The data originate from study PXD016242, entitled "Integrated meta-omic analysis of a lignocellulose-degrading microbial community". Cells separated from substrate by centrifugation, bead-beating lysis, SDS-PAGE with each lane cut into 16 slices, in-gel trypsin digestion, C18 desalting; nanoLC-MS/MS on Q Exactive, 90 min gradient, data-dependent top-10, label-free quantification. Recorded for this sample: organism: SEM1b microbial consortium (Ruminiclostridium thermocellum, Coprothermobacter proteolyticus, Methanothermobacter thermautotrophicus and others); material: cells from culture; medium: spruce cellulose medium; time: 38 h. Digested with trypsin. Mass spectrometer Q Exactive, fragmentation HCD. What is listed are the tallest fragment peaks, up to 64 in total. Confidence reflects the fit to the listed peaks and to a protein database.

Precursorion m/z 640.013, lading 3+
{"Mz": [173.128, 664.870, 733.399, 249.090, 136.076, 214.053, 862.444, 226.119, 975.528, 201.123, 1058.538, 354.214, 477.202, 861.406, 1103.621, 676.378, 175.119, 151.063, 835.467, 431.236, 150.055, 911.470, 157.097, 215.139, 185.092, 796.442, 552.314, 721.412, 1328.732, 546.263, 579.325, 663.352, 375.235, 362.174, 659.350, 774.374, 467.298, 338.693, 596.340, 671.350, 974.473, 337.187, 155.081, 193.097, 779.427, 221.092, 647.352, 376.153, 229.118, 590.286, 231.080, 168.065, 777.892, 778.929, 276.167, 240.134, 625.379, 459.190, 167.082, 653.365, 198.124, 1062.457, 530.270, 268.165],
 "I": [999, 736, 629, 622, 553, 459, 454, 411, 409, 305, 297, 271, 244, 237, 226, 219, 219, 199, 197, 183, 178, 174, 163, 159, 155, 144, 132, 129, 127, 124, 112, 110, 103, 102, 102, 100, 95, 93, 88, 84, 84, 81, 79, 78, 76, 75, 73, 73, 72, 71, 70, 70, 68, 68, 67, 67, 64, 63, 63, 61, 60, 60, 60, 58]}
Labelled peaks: y1 +R = 175.119, y5 = 579.325, y6 +P = 676.378, y6^2 = 338.693, y7 +G = 733.399, y8 +E = 862.444, y9 +L = 975.528, y10 +K = 1103.621, y10^2 = 552.314, y12 +PQ = 1328.732, y12^2 = 664.870, y13^2 +I = 721.412, y14^2 +D = 778.929, y15^2 +L = 835.467, b2 +TM[Oxidation] = 249.090, b3 +L = 362.174, b4 +D = 477.202, b5 +I = 590.286, y6-NH3 = 659.350, b2-CH4SO = 185.092, b2-H2O = 231.080, b4-H2O = 459.190, int GP = 155.081, int GY-CO = 193.097, int PQ-CO = 198.124, int LD-CO = 201.123, int GY = 221.092, int PQ = 226.119, int LD = 229.118, int PQK = 354.214, int M[Oxidation]LD = 376.153, int IPQK = 467.298, int PQKLE = 596.340, int PQKLEG = 653.365, imm(Y) = 136.076, y14^2 iso1 = 779.427
Candidate peptides: {"TM[Oxidation]LDIPQKLEGPGYALR": "confident"}
PTMs: oxidation on M2 | Calculated mass: 1917.0030 Da | Backbone bonds with an ion: 11 of 16 | Taxon: Methanothermobacter thermautotrophicus | Precursor neutral mass: 1917.017 Da | Peptide ends: one end was not made by the enzyme